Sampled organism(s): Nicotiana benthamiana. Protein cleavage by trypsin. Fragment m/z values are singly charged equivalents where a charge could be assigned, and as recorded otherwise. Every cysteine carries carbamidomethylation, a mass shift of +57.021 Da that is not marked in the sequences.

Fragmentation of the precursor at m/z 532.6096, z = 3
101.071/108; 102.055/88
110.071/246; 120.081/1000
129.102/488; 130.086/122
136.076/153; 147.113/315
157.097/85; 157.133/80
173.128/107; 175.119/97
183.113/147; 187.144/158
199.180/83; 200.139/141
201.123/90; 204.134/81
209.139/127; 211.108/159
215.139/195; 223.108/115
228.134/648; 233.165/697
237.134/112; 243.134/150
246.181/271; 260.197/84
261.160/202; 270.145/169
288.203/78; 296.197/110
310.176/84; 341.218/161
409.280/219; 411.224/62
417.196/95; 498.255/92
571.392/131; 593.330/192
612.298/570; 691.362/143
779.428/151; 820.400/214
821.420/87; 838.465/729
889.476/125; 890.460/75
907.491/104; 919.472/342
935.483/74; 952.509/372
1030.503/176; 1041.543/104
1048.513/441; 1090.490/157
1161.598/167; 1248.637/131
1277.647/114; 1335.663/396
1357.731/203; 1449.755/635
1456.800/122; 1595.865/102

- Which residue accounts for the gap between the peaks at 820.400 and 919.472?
  A residue mass of 99.068, that of valine (V), matches the observed gap of 99.072.

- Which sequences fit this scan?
  FLSSIEVEDSKDVK [high, 99%]

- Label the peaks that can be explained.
  102.055  imm. E
120.081  imm. F
129.102  y1-H2O
130.086  y1-NH3
147.113  y1
233.165  a2
246.181  y2
261.160  b2
417.196  internal SSIE
691.362  y6
820.400  y7
919.472  y8
1030.503  y9-H2O
1048.513  y9
1161.598  y10
1248.637  y11
1335.663  y12

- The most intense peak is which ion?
  The ion imm. F accounts for m/z 120.081: the immonium ion of phenylalanine.

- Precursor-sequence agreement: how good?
  The expected m/z is 532.6103, making the error -1.3 ppm.